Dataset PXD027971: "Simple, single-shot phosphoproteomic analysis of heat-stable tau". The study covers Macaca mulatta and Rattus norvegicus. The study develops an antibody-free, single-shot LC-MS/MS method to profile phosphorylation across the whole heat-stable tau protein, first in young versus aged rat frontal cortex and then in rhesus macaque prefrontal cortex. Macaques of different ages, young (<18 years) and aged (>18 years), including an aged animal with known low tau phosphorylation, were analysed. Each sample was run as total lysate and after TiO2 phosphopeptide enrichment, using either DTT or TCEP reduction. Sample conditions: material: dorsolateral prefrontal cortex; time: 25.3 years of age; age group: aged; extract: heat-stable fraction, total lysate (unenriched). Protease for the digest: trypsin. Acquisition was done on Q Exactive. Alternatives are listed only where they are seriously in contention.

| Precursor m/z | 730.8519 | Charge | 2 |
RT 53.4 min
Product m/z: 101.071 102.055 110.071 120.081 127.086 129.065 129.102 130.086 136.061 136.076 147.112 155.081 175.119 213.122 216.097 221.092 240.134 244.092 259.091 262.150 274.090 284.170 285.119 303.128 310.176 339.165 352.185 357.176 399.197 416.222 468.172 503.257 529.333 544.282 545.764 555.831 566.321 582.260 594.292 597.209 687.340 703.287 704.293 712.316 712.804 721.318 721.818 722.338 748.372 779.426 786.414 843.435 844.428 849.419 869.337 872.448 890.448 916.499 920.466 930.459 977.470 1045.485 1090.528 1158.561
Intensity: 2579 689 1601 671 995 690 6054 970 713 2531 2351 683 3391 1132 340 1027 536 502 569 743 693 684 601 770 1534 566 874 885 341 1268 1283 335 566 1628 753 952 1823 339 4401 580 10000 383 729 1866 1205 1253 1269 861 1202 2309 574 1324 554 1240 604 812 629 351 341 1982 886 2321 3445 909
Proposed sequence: SSQLDSGVPSSPGSR - confident
Elemental formula: C58H97N19O25
Calculated monoisotopic mass: 1459.6903 Da
Mass error: -0.7 ppm
Share of listed intensity explained: 33%
Cleavages seen: 10 of 14
Neutral mass: 1459.689 Da
Order taken from the database: S1-Q3, P9-S10, P12-G13
Ions assigned:
  101.071 Q immonium
  175.119 y1
  262.150 y2
  285.119 b3-H2O
  303.128 b3
  357.176 int QLD
  399.197 y4-NH3
  416.222 b4
  503.257 y5
  687.340 y7
  722.338 prec-NH3^2
  786.414 y8
  843.435 y9
  930.459 y10
  1045.485 b11
  1158.561 y12